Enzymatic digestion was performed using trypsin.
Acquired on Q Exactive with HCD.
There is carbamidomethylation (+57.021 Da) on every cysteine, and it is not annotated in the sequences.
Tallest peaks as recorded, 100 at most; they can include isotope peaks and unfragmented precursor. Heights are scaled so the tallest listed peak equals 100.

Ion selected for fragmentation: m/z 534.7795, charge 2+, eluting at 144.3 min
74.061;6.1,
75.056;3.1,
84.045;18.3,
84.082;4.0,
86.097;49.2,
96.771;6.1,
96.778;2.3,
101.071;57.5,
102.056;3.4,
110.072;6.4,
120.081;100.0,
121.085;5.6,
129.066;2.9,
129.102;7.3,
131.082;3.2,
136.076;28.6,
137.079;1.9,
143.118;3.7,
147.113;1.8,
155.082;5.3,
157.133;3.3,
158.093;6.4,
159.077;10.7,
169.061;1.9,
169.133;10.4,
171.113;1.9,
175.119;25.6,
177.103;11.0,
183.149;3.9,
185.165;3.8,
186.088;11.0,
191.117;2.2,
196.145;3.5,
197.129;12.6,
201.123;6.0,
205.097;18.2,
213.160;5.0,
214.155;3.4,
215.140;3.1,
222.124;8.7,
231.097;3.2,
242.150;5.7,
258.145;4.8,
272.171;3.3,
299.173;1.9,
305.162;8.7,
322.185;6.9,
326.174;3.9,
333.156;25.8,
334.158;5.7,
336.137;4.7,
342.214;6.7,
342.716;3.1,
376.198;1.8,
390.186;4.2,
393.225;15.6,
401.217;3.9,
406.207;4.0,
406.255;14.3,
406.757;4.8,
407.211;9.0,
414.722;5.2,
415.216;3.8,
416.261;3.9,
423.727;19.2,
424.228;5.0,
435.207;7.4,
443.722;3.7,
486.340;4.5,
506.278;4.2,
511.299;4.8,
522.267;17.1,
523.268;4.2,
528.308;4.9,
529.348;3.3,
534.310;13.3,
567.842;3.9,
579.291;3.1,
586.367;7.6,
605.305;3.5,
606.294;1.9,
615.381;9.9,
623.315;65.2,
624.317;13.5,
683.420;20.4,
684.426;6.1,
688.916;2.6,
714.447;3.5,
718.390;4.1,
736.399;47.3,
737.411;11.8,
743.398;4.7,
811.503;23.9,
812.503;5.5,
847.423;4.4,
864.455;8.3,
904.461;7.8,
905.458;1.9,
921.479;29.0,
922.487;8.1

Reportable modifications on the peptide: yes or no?
No, none.

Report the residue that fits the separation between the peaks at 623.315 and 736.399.
It works out to 113.084, which fits leucine or isoleucine (L/I) (residue mass 113.084).

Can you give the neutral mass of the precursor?
The expression (m/z − 1.00728) × 2 evaluates to 1067.544 Da.

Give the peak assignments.
74.061  immonium T
84.045  immonium E-H2O
86.097  immonium L/I
101.071  immonium Q
102.056  immonium E
120.081  immonium F
121.085  immonium F M+1
158.093  y1-NH3
175.119  y1
177.103  a2
186.088  internal GQ
197.129  internal LT-H2O
205.097  b2
214.155  internal QL-CO
215.140  internal LT
231.097  internal TE
242.150  internal QL
299.173  internal GQL
305.162  a3
322.185  y2
333.156  b3
334.158  b3 M+1
376.198  y3-NH3
393.225  y3
415.216  internal LTEA
423.727  y7-H2O^2
424.228  y7-H2O^2 M+1
522.267  y4
523.268  y4 M+1
605.305  y5-H2O
606.294  y5-NH3
623.315  y5
624.317  y5 M+1
718.390  y6-H2O
736.399  y6
847.423  y7-NH3
864.455  y7
921.479  y8
922.487  y8 M+1

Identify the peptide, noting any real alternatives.
FGQLTEAFR 99%

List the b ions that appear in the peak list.
b2 and b3.